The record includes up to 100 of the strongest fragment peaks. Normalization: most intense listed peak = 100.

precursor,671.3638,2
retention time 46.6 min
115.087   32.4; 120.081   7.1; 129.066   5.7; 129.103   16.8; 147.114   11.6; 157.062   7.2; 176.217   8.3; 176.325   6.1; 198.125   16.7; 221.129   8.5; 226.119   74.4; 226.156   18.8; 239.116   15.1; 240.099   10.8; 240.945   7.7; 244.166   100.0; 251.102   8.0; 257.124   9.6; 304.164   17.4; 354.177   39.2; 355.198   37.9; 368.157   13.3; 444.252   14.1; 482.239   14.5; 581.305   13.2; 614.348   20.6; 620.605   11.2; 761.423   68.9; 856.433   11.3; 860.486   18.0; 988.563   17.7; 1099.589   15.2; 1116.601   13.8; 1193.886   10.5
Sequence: PQQQVFGLAEPK 99%
Mods: none
Molecular formula: C61H96N16O18
Calculated mass: 1340.7089 Da
Mass error: +3.1 ppm
Organism: Homo sapiens
Ions assigned:
120.08,immonium F
129.10,y1-H2O
147.11,y1
198.13,a2
226.12,b2
226.16,y2-H2O
244.17,y2
257.12,int. QQ
354.18,b3
355.20,y3-H2O
444.25,y4
482.24,b4
581.31,b5
614.35,y6
761.42,y7
860.49,y8
988.56,y9
1099.59,y10-NH3
1116.60,y10

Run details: The sample derives from Homo sapiens. Fragmentation method: HCD.